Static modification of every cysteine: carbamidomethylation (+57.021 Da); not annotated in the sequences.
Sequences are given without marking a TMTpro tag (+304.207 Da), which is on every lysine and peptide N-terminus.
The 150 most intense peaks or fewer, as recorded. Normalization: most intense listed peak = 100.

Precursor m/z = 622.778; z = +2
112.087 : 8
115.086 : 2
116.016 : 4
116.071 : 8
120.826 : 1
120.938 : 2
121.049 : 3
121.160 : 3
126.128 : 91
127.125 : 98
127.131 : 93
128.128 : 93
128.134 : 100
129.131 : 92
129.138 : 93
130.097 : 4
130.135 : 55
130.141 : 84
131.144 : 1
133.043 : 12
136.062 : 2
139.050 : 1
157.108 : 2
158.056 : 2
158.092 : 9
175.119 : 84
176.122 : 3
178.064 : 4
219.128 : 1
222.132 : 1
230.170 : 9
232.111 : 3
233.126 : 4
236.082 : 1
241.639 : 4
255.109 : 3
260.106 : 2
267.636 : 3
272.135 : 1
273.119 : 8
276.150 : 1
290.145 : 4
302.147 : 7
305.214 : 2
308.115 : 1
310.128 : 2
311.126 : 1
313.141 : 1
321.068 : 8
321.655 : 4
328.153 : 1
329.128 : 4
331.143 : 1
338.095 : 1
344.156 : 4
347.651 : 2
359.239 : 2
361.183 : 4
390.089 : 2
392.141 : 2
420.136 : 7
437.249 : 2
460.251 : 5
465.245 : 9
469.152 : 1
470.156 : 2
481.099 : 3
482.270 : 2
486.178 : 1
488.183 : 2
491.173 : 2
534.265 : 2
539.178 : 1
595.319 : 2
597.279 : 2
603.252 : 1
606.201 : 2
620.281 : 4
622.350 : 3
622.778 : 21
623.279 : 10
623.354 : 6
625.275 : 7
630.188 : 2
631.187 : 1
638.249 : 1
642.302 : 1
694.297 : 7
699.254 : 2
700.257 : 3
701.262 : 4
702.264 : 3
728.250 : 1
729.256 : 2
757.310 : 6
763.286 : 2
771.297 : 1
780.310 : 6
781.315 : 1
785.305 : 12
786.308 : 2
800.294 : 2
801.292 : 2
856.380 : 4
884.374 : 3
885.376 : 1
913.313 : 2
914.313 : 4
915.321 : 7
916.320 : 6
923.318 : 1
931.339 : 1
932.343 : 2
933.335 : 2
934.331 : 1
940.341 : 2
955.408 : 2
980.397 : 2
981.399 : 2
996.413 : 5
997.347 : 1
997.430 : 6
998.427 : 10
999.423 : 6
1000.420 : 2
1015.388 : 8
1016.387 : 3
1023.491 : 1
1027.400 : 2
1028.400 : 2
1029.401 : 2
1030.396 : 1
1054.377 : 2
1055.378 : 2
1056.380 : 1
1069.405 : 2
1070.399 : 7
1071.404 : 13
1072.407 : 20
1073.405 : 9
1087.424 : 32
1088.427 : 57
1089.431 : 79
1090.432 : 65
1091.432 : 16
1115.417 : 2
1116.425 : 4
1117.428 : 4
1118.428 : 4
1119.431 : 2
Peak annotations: y1 at 175.12 | y2 at 290.15 | y3 at 361.18 | y4 at 460.25 | y5 at 620.28 | y6 at 780.31 | b1 at 465.25 | b2 at 625.28 | b3 at 785.31 | b4 at 884.37 | b5 at 955.41 | y1-H2O at 157.11 | y1-NH3 at 158.09 | y2-H2O at 272.14 | y2-NH3 at 273.12 | y3-NH3 at 344.16 | y5-NH3 at 603.25 | y6-NH3 at 763.29 | a1 at 437.25 | a2 at 597.28 | a3 at 757.31 | a4 at 856.38 | p(2+) at 622.78 | CVA internal at 331.14 | CCV internal at 420.14 | CCVA internal at 491.17 | R-NH3 immonium at 112.09 | C(cam) immonium at 133.04 | whole tag at 305.21 | reporter ion at 126.13 | reporter ion at 127.13 | reporter ion at 127.13 | reporter ion at 128.13 | reporter ion at 128.13 | reporter ion at 129.13 | reporter ion at 129.14 | reporter ion at 130.14 | reporter ion at 130.14 | reporter ion at 131.14 | y1+i at 176.12 | p(2+)+i at 623.28 | y6+i at 781.32 | b3+i at 786.31 | b4+i at 885.38
First choice: CCCVADR
Posterior probability: 99%
Lower-ranked matches: none in contention
PTMs: only the fixed ones
Monoisotopic mass: 1243.5432 Da
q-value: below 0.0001
Protein: Succinate dehydrogenase [ubiquinone] flavoprotein subunit, mitochondrial (SDHA, P31040)
Species: Homo sapiens
Residues whose order the peaks leave open: none

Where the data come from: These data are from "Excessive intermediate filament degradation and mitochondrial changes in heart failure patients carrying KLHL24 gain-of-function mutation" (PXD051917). Sample: Homo sapiens. The proteins underwent trypsin digestion. These are HCD spectra acquired on Orbitrap Exploris 480.